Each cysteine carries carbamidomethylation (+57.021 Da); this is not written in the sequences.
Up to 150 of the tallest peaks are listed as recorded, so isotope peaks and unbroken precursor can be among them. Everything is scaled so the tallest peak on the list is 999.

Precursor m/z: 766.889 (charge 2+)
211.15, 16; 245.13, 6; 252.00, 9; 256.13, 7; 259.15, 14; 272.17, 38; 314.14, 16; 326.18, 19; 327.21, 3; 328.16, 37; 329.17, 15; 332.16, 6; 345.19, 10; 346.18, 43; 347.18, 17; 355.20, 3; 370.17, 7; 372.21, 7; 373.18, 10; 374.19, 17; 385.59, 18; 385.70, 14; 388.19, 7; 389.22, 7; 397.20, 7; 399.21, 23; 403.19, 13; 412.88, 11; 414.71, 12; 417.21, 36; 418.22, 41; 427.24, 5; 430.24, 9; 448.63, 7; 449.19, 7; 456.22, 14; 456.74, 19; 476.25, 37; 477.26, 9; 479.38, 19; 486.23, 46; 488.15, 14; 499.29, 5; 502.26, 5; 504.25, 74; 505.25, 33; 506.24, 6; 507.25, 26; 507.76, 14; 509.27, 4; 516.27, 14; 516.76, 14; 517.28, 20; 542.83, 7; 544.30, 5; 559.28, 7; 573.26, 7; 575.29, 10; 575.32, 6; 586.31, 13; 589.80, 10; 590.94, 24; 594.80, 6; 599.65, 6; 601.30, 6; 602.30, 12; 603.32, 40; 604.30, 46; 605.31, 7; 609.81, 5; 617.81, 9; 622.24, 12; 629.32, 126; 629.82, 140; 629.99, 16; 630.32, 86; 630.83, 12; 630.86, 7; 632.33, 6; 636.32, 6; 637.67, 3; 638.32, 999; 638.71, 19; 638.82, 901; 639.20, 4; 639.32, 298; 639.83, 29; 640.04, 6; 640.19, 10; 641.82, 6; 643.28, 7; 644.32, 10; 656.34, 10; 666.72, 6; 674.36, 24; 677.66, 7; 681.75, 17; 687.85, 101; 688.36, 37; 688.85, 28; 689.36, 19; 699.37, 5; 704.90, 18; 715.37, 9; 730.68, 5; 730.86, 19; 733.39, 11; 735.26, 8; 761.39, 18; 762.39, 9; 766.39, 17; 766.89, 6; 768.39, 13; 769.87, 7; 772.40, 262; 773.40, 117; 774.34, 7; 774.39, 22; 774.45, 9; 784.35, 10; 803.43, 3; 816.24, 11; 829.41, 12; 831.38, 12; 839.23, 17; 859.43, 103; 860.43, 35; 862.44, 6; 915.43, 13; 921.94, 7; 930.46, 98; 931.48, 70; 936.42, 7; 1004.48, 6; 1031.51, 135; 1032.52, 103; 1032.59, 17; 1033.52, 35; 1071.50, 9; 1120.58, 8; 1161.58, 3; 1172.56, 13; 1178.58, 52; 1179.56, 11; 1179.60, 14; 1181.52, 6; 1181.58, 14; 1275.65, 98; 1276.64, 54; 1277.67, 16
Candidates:
#1 SAVPFTASPASSSAPR, 99%
PTMs: none
Elemental formula: C66H105N19O23
Theoretical neutral mass: 1531.7631 Da
Intensity explained: 78%
Bonds covered: 11 of 15
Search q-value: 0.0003
Precursor neutral mass: 1531.763 Da
Stretches of unproven order: S1-A2, P9-A10, S13-A14, P15-R16
Matched peaks: y2 at 272.17, y4 at 430.24, y5 at 517.28, y6 at 604.30, y8 at 772.40, y9 at 859.43, y10 at 930.46, y11 at 1031.51, y11++ at 516.27, y12 at 1178.58, y12++ at 589.80, y13 at 1275.65, y13++ at 638.32, y14++ at 687.85, b4 at 355.20, b5 at 502.26, b6 at 603.32, b7 at 674.36, b8 at 761.39, y3-NH3 at 326.18, y6-H2O at 586.31, y11-H2O++ at 507.25, y12-NH3 at 1161.58, y13-H2O++ at 629.32, y13-NH3++ at 629.82, b7-H2O at 656.34, b13-H2O at 1172.56, a6 at 575.32, a8 at 733.39, precursor++ at 766.89, int PF at 245.13, int ASP at 256.13, int PFT-H2O at 328.16, int PFT at 346.18, int PFTA at 417.21, int PFTAS at 504.25, int PFTASP at 601.30, int PFT-H2O isotope at 329.17, int PFT isotope at 347.18, int PFTAS isotope at 505.25, y11-H2O++ isotope at 507.76, y6 isotope at 605.31, y13-NH3++ isotope at 630.32, y13++ isotope at 638.82, y13++ 2nd isotope at 639.32, y13++ 3rd isotope at 639.83, y14++ isotope at 688.36, b8 isotope at 762.39, y8 isotope at 773.40, y9 isotope at 860.43, y11 isotope at 1032.52, y11 2nd isotope at 1033.52

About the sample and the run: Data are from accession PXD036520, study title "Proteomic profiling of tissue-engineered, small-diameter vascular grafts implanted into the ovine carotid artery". Sample from Ovis aries. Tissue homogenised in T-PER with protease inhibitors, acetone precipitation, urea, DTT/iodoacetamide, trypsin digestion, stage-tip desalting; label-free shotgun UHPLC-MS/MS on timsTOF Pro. For digestion, trypsin was used. The data come from timsTOF Pro.